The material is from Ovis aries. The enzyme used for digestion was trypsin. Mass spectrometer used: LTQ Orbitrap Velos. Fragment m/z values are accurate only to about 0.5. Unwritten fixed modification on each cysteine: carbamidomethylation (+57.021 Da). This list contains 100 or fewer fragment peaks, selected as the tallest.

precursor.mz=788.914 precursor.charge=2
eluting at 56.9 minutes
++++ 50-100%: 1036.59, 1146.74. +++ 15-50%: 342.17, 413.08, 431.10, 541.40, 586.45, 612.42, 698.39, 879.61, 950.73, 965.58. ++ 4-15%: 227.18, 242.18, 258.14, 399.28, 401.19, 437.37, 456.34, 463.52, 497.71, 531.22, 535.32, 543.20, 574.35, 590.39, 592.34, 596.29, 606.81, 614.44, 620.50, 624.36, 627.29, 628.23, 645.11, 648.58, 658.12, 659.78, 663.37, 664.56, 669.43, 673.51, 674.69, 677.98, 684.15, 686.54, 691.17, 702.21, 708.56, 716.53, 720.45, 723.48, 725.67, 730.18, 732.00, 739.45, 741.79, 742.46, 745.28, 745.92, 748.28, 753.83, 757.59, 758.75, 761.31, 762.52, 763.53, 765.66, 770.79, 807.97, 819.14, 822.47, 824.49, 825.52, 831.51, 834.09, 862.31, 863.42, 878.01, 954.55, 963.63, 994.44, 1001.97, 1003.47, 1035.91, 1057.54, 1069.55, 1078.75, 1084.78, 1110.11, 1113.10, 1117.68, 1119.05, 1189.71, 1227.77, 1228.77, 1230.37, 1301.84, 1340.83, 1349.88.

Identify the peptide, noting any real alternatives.
* (+42.01)-SETAPVAPAVAPPAEK - confident

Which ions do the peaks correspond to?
{"342.17": "b3-H2O", "541.40": "y5", "612.42": "y6", "627.29": "b6", "698.39": "b7", "879.61": "y9", "950.73": "y10", "965.58": "b10", "1036.59": "b11", "1146.74": "y12"}